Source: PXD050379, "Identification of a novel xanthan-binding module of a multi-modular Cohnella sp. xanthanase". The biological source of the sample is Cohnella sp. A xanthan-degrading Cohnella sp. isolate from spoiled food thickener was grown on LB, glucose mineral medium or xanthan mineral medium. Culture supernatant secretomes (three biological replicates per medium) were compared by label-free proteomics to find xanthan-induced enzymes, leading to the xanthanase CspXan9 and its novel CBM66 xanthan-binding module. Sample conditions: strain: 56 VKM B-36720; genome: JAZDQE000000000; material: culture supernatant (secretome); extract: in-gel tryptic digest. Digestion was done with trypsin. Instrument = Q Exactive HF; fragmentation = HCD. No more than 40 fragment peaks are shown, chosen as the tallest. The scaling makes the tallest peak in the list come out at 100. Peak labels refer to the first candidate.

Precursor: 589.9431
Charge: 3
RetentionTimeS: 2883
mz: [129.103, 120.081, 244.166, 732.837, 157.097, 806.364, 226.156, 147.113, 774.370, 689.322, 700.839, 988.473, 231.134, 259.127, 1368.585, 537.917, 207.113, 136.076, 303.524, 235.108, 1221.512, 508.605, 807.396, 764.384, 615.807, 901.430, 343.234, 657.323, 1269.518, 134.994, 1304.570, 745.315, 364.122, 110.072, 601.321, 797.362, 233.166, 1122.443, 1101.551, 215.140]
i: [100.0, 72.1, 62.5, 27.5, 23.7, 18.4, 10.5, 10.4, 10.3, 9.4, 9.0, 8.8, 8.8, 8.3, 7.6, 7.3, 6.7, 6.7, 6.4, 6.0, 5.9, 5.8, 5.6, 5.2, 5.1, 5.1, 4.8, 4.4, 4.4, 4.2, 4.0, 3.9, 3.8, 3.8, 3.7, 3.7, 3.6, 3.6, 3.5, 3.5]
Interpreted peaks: y1 +K 147.113 | y2 +P 244.166 | y3 +V 343.234 | y5 +EE 601.321 | y6 +Y 764.384 | y8 +SH 988.473 | y9 +L 1101.551 | y10++ +E 615.807 | y11++ +M[+15.9949] 689.322 | y12++ +S 732.837 | y13++ +F 806.364 | y13+++ 537.917 | b2 +GV 157.097 | y2-H2O 226.156 | y11-CH4SO++ 657.323 | y12-CH4SO++ 700.839 | y13-CH4SO++ 774.370 | y13-H2O++ 797.362 | a2 129.103 | FS-CO internal 207.113 | FS internal 235.108 | H immonium 110.072 | F immonium 120.081 | Y immonium 136.076
Candidate peptides:
1) GVFSM[+15.9949]ELSHYEEVPK	high, 90%
PTMs: oxidation on M5
Mass error: -6.3 ppm
Matched intensity: 83%
Cleavages seen: 11 of 14
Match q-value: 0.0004
Observed mass: 1766.807 Da